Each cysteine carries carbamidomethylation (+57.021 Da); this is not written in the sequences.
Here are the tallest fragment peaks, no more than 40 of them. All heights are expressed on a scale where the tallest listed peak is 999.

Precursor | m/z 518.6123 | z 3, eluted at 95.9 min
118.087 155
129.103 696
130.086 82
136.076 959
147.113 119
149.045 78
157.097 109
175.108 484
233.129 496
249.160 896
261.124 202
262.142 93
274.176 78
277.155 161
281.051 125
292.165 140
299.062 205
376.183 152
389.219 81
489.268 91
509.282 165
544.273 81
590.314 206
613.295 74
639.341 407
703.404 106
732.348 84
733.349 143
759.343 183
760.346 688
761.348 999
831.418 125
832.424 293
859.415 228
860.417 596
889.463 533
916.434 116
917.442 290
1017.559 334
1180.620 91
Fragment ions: 147.11 -> y1 | 262.14 -> y2 | 376.18 -> y3 | 489.27 -> y4 | 590.31 -> y5 | 703.40 -> y6 | 889.46 -> y8 | 1017.56 -> y9 | 509.28 -> y9^2 | 1180.62 -> y10 | 639.34 -> y11^2 | 277.16 -> b2 | 129.10 -> y1-18 | 130.09 -> y1-17 | 249.16 -> a2 | 233.13 -> int YP-28 | 261.12 -> int YP | 292.17 -> int YK | 389.22 -> int PYK | 136.08 -> Imm-Y
Plausible peptides:
1) IYPYKGEITLNDK: 0.99
PTMs: none
Chemical formula: C72H112N16O22
Mass error: +0.9 ppm
Explained intensity: 54%
Bond coverage: 10 of 12
Taxon: Helicobacter pylori
Precursor neutral mass: 1552.815 Da
Order not fixed by the main ion series: I1-Y2, G6-E7

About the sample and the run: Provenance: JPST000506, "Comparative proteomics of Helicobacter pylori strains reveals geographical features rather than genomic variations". Sample conditions: organism: Helicobacter pylori. Digestion of the proteins employed trypsin.